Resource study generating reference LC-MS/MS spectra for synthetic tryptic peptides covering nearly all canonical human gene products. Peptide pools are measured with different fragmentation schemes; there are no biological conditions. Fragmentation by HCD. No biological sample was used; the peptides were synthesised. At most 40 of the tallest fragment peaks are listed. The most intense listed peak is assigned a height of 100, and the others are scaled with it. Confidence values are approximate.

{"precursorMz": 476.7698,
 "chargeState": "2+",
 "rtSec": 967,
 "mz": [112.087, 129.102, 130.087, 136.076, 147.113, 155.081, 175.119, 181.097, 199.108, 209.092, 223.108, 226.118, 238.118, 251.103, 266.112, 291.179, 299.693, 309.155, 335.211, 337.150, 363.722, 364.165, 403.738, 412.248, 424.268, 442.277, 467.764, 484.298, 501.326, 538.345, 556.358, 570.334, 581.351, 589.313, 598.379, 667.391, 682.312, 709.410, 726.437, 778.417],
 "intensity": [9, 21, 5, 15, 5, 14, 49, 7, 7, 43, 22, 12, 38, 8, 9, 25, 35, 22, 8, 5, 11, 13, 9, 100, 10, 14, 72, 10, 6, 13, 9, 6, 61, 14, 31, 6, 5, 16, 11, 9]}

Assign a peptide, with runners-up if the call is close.
EPGAPGLRR (secure, 99%)

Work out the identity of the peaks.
{"imm(R-NH3)": 112.087, "internal PG": 155.081, "y1": 175.119, "a2": 199.108, "b2-H2O": 209.092, "internal PGA": 226.118, "b3-H2O": 266.112, "y5-NH3^2+": 291.179, "y5^2+": 299.693, "y6^2+": 335.211, "b4-H2O": 337.150, "y7^2+": 363.722, "y8-NH3^2+": 403.738, "y8^2+": 412.248, "internal PGLR": 424.268, "p-H2O^2+": 467.764, "y4-NH3": 484.298, "y4": 501.326, "y5-NH3": 581.351, "y5": 598.379, "y7-NH3": 709.410, "y7": 726.437, "b8": 778.417}

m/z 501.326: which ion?
m/z 501.326 is labelled y4, which refers to the last 4 residues (GLRR), charge 1+.

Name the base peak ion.
What appears at m/z 412.248 is y8^2+, namely the last 8 residues (PGAPGLRR), charge 2+.

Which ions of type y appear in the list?
y1, y4, y5, y6, y7 and y8.